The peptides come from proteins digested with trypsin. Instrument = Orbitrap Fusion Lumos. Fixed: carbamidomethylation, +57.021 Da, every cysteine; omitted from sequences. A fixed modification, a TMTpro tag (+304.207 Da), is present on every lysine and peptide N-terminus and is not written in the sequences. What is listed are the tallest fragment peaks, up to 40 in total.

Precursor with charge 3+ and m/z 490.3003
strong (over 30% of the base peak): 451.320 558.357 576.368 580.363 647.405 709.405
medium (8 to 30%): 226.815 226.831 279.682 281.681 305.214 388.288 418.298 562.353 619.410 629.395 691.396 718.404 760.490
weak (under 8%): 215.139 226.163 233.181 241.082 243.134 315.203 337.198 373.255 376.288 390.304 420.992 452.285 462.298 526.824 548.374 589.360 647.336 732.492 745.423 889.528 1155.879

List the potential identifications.
LASALEEK
ID confidence: 99%

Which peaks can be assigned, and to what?
215.14 -> LE-CO internal; 226.16 -> y1²⁺; 243.13 -> LE internal; 281.68 -> y2-H2O²⁺; 305.21 -> tag ion; 390.30 -> a1; 418.30 -> b1; 451.32 -> y1; 548.37 -> a3; 558.36 -> b3-H2O; 562.35 -> y2-H2O; 576.37 -> b3; 580.36 -> y2; 619.41 -> a4; 629.40 -> b4-H2O; 647.41 -> b4; 691.40 -> y3-H2O; 709.41 -> y3; 732.49 -> a5; 760.49 -> b5; 889.53 -> b6

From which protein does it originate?
2-hydroxymuconic semialdehyde dehydrogenase (Bd0581, Q6MQ98), residues 71 to 78.

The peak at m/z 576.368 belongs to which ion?
The identity of the m/z 576.368 peak is b3: the first 3 residues (LAS), charge 1+.

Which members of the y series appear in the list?
y1, y2 and y3.

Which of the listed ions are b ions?
b1, b3, b4, b5 and b6.